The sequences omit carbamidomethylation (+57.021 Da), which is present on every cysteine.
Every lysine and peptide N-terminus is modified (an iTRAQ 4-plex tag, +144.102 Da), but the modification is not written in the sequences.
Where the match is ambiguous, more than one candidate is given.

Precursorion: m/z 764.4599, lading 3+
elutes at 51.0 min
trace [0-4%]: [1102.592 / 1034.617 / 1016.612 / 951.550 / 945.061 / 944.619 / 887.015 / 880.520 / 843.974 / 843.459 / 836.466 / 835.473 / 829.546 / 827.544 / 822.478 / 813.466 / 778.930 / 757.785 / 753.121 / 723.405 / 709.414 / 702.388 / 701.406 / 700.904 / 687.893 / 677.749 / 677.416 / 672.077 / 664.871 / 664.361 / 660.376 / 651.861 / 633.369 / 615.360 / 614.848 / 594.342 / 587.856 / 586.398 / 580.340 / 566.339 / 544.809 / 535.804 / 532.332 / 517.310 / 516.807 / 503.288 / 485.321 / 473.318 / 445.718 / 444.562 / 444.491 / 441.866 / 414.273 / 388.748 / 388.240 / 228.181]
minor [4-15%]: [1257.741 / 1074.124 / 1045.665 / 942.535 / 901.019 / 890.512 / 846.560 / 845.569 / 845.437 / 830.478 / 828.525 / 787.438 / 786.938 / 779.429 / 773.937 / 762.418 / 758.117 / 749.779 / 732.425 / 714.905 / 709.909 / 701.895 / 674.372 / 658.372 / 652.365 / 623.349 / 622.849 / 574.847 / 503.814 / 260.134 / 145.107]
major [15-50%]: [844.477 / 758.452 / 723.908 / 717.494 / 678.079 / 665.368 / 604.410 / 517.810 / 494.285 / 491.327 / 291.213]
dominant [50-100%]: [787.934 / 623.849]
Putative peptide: DKTEKPDTVQLLTVK
Certainty: confident, 99%
Other possibilities: n/a
Modifications: only the fixed ones; Elemental formula: C91[13C]12H179N23[15N]4O30; Monoisotopic mass: 2290.3595 Da; Mass error: -0.7 ppm; Taxon: Homo sapiens
Annotated peaks: b(7)++ = 623.849, b(10)++ = 787.934, y(1) = 291.213, y(3) = 491.327, y(4) = 604.410, b(5)++ = 517.810, b(11)++ = 844.477, y(14)+++ = 678.079, y(5) = 717.494, b(9)++ = 723.908, b(8)-H2O++ = 665.368, precursor-H2O+++ = 758.452, b(4) = 762.418, b(8)++ = 674.372, b(9)-H2O++ = 714.905, y(8) = 1045.665, y(6)-NH3 = 828.525, whole tag = 145.107, b(12)++ = 901.019, b(13)-H2O++ = 942.535, y(10) = 1257.741, b(1) = 260.134, b(10)-NH3++ = 779.429, b(10)-H2O++ = 778.930, y(7) = 944.619, b(11)-H2O++ = 835.473, y(4)-H2O = 586.398, b(2) = 532.332, y(6)-H2O = 827.544, b(5) = 1034.617, y(13)++ = 880.520, b(7)-H2O++ = 614.848, y(6)-H2O++ = 414.273, b(3)-H2O = 615.360, b(6)++ = 566.339, int(KTE) = 503.288, y(3)-H2O = 473.318, y(14)++ = 1016.612, b(13)++ = 951.550

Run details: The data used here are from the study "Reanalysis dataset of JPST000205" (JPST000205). The biological material was derived from Homo sapiens. Sample details: strain: HCT116; material: cells; health: colorectal cancer; itraq mix: metastatic clone (116, 117) vs non-metastatic parent clone (114, 115). The proteins had been digested by trypsin. Instrument of acquisition: LTQ Orbitrap Velos.